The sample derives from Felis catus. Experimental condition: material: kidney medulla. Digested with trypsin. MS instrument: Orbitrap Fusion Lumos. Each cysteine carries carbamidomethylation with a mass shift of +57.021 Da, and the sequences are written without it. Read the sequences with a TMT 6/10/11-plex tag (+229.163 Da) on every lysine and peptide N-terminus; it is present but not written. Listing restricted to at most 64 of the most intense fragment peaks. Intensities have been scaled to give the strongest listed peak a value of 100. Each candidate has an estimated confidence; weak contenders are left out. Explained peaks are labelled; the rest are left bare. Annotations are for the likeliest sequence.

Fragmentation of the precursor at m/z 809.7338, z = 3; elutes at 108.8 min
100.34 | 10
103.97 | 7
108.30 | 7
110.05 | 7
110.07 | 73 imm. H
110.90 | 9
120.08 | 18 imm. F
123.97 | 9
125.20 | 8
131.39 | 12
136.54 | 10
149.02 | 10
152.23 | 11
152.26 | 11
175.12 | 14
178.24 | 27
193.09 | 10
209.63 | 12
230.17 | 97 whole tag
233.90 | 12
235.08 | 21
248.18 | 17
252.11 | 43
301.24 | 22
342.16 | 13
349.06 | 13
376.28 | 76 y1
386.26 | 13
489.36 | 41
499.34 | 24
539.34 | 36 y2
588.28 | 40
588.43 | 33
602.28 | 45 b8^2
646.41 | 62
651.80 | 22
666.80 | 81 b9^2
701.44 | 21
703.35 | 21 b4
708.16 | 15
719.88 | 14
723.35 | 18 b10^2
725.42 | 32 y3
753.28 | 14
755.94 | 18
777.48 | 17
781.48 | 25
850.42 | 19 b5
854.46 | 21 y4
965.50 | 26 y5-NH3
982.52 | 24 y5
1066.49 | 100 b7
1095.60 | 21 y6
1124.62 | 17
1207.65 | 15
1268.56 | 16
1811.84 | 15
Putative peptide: ENTEFTDHELQEWYK
Probability: 99%
Chemical formula: C104[13C]8H161N23[15N]2O35; Monoisotopic mass: 2426.1796 Da; Precursor error: -0.0 ppm; Cleavages seen: 10 of 14; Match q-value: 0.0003; Protein: Hippocalcin-like protein 1 (HPCAL1, A0ABI7X9A2); Location: 18-32; Observed mass: 2426.180 Da